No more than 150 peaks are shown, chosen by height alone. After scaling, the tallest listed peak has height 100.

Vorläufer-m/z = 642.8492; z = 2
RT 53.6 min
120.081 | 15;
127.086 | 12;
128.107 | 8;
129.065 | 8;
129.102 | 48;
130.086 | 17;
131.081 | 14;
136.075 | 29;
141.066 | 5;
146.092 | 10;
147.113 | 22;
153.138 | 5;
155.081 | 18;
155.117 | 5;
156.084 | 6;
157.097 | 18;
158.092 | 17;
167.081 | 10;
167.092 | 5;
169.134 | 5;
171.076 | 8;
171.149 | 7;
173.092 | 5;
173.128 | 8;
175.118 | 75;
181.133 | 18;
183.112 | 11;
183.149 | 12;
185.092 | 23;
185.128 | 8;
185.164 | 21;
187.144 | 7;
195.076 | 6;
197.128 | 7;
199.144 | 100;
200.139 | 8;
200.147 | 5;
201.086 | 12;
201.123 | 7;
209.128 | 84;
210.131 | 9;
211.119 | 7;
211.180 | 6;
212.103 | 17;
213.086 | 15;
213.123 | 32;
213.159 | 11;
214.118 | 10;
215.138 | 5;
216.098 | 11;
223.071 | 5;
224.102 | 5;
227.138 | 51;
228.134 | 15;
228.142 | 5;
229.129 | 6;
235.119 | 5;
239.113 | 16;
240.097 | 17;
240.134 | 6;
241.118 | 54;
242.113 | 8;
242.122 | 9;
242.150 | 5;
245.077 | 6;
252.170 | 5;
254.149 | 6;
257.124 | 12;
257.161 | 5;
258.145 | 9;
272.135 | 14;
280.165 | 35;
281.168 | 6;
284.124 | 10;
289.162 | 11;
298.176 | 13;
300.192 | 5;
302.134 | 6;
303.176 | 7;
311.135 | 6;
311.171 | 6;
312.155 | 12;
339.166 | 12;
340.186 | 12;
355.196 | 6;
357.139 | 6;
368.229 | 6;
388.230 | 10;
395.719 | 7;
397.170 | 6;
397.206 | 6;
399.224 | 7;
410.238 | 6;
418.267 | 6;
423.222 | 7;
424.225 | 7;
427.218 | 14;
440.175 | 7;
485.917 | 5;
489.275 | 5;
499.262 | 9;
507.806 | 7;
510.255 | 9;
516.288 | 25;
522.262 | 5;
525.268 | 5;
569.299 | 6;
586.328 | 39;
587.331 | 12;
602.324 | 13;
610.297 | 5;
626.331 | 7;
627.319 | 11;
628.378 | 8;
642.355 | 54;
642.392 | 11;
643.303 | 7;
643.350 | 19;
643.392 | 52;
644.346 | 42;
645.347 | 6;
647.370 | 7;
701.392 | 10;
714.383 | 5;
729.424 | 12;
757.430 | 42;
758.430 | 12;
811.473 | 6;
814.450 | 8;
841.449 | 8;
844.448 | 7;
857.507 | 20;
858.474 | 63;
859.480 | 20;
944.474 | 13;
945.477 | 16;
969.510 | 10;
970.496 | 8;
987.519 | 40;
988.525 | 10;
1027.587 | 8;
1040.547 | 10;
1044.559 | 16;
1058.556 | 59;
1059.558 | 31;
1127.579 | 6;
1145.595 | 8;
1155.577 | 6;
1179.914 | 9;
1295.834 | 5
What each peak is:
* 199.144 = a2
* 209.128 = b2-H2O
* 175.118 = y1
* 858.474 = y7
* 1058.556 = y9
* 227.138 = b2
* 757.430 = y6
* 987.519 = y8
* 280.165 = b3-H2O
* 1059.558 = y9 isotope
* 516.288 = y4
* 859.480 = y7 isotope
* 158.092 = y1-NH3
* 228.134 = int. QV
* 272.135 = y2-NH3
* 427.218 = b4
* 298.176 = b3
* 257.124 = int. QQ
* 758.430 = y6 isotope
* 201.086 = int. AE
* 627.319 = y5-NH3
* 289.162 = y2
* 969.510 = y8-H2O
* 214.118 = int. VN
* 388.230 = y3
* 284.124 = int. AET-H2O
* 1040.547 = y9-H2O
* 988.525 = y8 isotope
* 510.255 = b5-H2O
* 499.262 = y4-NH3
* 210.131 = b2-H2O isotope
* 841.449 = y7-NH3
* 1145.595 = y10
* 970.496 = y8-NH3
* 200.139 = int. QV-CO
* 187.144 = int. TL-CO
* 197.128 = int. TL-H2O
* 399.224 = a4
* 302.134 = int. AET
* 281.168 = b3-H2O isotope
* 229.129 = int. QQ-CO
* 1127.579 = y10-H2O
* 200.147 = a2 isotope
* 215.138 = int. TL
* 173.092 = int. AE-CO
* 228.142 = b2 isotope
* 242.150 = int. LQ
Proposed sequence: (+26)-LSAETLQQVNR (fairly confident, 85%)
Mods: an acetaldehyde adduct on the N-terminus | Calculated monoisotopic mass: 1283.6834 Da | Backbone bonds with an ion: 9 of 10 | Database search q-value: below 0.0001 | Source protein: Pseudouridylate synthase 1 homolog (PUS1, Q9Y606) | Organism: Homo sapiens

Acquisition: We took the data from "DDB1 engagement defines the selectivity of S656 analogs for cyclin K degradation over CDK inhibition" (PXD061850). In terms of species, the sample is from Homo sapiens. The sample: strain: OCI-AML5; material: cells. The sample was digested using trypsin. Spectra from Q Exactive HF, fragmentation method HCD.